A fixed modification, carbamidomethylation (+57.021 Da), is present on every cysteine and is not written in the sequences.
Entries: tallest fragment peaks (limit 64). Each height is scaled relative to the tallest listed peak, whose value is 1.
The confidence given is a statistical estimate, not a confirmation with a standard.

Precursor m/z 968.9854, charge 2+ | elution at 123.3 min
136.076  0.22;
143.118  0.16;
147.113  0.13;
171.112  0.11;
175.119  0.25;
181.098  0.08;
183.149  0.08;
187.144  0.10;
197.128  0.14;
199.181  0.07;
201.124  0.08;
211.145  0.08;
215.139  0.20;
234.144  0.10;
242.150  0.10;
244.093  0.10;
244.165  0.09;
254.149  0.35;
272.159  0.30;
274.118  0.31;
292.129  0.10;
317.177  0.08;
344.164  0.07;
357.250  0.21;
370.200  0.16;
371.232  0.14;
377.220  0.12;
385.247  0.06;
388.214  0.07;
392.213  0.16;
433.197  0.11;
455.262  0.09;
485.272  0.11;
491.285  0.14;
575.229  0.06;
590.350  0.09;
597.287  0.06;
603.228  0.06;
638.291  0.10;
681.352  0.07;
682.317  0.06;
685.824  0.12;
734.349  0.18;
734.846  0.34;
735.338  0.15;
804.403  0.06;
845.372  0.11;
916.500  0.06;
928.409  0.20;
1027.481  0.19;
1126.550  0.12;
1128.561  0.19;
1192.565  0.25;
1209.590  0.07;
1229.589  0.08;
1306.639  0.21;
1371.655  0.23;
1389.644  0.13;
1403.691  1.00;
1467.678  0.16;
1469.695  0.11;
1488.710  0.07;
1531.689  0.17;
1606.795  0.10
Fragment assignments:
y1: 147.113
a2: 187.144
b2-H2O: 197.128
b2: 215.139
y2: 234.144
a3: 244.165
b3-H2O: 254.149
b3: 272.159
a4: 357.250
b4: 385.247
y4: 392.213
y5: 491.285
y6: 590.350
y11-CH4SO: 1128.561
y11: 1192.565
y13-CH4SO: 1389.644
y14-CH4SO: 1488.710
Best hit: ITGIVCTPDM[+15.9949]GWVVSASK
ID confidence: high
Modified residues: oxidation on M10
Elemental formula: C84H137N21O27S2
Calculated mass: 1935.9434 Da
Matched intensity: 28%
Cleavages seen: 9 of 17
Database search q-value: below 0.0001
Protein: Putative wd-repeat protein (A0A3Q0KGU6)
Position in protein: 118-135
Measured neutral mass: 1935.956 Da
Residues whose order the peaks leave open: I1-T2, V5-T7, P8-W12, S15-A16

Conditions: Species sampled: Schistosoma mansoni. The peptides come from proteins digested with trypsin.